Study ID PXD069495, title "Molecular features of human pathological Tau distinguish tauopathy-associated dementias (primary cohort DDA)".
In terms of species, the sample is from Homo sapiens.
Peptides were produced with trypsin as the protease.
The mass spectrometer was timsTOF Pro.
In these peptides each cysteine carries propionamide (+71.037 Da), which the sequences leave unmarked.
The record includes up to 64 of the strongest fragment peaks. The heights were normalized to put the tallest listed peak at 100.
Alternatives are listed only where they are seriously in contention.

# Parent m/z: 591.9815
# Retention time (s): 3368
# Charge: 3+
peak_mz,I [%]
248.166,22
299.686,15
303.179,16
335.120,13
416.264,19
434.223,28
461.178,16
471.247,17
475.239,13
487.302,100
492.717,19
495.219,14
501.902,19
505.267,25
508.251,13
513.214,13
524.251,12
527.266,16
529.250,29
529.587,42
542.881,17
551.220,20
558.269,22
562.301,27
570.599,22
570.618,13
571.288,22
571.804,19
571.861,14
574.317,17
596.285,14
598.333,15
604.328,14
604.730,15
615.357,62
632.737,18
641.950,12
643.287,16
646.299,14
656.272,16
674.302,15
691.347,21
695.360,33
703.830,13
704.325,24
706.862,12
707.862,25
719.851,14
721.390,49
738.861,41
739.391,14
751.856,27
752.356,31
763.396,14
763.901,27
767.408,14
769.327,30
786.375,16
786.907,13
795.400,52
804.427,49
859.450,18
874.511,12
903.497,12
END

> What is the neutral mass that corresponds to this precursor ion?
The m/z less the proton mass (1.00728), all multiplied by 3, is 1772.923 Da.

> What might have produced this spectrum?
{"ALLSTM(ox)HTVLWAGETK": 0.99}

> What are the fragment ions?
y4+ at 434.22 | y5+ at 505.27 | y6+ at 691.35 | y7+ at 804.43 | y8+ at 903.50 | y13++ at 738.86 | y14++ at 795.40 | b14++ at 763.90 | y6-NH3+ at 674.30 | y10-H2O++ at 562.30 | y13-CH4SO++ at 706.86

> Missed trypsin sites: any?
None were missed.